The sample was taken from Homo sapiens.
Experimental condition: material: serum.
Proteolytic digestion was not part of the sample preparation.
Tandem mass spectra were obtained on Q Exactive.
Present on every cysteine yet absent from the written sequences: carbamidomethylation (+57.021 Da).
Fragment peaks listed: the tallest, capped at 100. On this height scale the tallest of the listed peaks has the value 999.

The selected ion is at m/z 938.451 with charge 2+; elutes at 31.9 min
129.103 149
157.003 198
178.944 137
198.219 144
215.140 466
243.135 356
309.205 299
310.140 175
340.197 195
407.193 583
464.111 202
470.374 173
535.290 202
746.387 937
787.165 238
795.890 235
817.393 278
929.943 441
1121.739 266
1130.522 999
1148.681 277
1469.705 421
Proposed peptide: EILESEEKGDPNKPSGF
Probability correct: 90%
PTMs: none
Backbone bonds with an ion: 5 of 16
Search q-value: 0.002
Residues the ladder does not order: E1-I2, L3-D10, P11-N12, S15-F17
Peak identities: [(215.140, "a2"), (243.135, "b2"), (310.140, "y3"), (340.197, "internal-PNK"), (407.193, "y4"), (535.290, "y5"), (746.387, "y7"), (817.393, "y15++"), (929.943, "prec-NH3++"), (1130.522, "b10"), (1469.705, "b13")]